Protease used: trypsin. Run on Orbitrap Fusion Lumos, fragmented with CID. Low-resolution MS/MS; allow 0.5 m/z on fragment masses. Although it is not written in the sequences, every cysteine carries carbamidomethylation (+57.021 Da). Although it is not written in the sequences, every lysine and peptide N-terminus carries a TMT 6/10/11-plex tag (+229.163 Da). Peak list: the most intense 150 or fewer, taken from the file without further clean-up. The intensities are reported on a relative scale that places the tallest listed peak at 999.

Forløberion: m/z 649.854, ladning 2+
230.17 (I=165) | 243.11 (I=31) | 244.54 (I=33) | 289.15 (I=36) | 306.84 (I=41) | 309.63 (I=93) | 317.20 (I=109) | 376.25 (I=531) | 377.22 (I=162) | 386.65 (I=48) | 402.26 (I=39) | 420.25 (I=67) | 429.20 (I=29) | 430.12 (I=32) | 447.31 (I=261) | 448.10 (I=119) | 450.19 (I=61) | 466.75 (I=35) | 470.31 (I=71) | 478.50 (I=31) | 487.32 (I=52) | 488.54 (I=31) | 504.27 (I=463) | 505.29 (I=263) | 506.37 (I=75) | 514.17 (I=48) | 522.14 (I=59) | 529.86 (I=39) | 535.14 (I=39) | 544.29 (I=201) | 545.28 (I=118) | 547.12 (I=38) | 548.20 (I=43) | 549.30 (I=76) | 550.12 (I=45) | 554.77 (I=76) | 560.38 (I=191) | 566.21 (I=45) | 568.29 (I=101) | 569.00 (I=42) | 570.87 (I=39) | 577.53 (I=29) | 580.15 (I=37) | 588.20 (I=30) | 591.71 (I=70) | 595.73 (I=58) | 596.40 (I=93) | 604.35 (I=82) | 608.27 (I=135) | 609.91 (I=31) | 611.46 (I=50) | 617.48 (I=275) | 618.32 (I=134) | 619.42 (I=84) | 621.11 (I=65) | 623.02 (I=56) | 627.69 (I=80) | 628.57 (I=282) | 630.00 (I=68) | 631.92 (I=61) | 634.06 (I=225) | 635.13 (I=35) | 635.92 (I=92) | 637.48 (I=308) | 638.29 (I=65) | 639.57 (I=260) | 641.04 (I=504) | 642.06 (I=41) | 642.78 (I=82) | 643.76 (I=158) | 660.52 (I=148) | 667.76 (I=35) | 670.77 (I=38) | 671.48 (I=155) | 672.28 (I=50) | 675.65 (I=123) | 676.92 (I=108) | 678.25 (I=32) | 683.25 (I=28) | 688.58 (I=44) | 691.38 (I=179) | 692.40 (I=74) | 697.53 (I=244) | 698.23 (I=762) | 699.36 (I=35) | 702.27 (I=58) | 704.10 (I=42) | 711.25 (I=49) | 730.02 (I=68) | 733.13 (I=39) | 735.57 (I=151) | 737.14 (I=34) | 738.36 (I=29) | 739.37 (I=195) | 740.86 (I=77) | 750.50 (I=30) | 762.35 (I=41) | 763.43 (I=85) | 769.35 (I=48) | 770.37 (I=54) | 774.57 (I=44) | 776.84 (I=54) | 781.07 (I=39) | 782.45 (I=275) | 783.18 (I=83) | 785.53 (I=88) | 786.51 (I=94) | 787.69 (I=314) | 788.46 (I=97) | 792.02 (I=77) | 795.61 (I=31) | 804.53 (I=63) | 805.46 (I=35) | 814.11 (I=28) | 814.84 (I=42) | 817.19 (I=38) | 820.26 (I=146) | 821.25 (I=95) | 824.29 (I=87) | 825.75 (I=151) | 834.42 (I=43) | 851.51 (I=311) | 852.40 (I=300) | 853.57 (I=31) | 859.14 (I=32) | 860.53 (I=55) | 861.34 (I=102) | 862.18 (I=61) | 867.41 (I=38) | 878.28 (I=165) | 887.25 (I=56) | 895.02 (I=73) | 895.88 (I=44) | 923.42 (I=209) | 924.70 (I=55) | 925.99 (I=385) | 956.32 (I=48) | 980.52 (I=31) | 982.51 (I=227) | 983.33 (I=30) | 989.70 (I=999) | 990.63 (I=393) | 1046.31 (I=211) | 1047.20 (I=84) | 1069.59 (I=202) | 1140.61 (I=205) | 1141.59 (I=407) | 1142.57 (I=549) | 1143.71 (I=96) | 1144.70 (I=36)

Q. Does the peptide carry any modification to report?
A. No, nothing to report.

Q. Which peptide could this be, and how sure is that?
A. SMCMLAK 0.99

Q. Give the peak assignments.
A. a1 289.15; b1 317.20; y1 376.25; y1+i 377.22; a2 420.25; y2 447.31; y3 560.38; b3 608.27; precursor-H2O^2 641.04; y4 691.38; y4+i 692.40; b4 739.37; y5 851.51; b6 923.42; y6 982.51; y6+i 983.33